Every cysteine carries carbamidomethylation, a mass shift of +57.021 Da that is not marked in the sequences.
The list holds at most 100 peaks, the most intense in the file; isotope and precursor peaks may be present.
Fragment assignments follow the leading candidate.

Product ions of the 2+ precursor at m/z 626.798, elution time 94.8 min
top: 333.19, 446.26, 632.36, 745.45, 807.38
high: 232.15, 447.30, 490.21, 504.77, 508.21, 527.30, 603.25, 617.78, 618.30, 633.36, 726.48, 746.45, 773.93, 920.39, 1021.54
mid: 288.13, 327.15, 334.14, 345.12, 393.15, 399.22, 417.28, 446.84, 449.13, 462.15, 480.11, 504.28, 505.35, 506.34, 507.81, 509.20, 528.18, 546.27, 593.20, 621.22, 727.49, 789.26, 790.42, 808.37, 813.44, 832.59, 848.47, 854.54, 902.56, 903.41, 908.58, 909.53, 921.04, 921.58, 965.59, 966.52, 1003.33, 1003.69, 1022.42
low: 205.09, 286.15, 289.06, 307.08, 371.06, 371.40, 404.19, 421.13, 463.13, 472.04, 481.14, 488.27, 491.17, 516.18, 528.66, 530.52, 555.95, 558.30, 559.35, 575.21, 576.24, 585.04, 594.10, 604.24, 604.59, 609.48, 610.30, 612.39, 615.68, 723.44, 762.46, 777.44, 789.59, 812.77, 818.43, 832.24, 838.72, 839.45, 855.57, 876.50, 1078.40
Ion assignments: 232.15 -> y2+, 333.19 -> y3+, 446.26 -> y4+, 632.36 -> y5+, 745.45 -> y6+, 908.58 -> y7+, 965.59 -> y8+, 288.13 -> b3+, 345.12 -> b4+, 508.21 -> b5+, 621.22 -> b6+, 807.38 -> b7+, 920.39 -> b8+, 1021.54 -> b9+, 1078.40 -> b10+, 327.15 -> b4-H2O+, 490.21 -> b5-H2O+, 603.25 -> b6-H2O+, 789.26 -> b7-H2O+, 617.78 -> prec-H2O++, 491.17 -> b5-H2O+ 13C, 509.20 -> b5+ 13C, 604.24 -> b6-H2O+ 13C, 633.36 -> y5+ 13C, 746.45 -> y6+ 13C, 808.37 -> b7+ 13C, 909.53 -> y7+ 13C, 966.52 -> y8+ 13C, 1022.42 -> b9+ 13C
Candidate: DGDGYLWITGR (0.99)
Modifications: none; Molecular formula: C56H81N15O18; Monoisotopic mass: 1251.5884 Da; Explained intensity: 65%; Bonds covered: 8 of 10; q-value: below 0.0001; Precursor neutral mass: 1251.581 Da

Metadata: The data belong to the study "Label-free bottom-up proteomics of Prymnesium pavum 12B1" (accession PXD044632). Origin (species): Prymnesium parvum. Conditions of this sample: strain: 12B1; material: lyophilized cell pellet; extract: tryptic peptides (urea/SDS lysate). The peptides result from digestion with trypsin. MS/MS on Orbitrap Fusion, fragmentation by CID. Fragment tolerance: 0.5 m/z.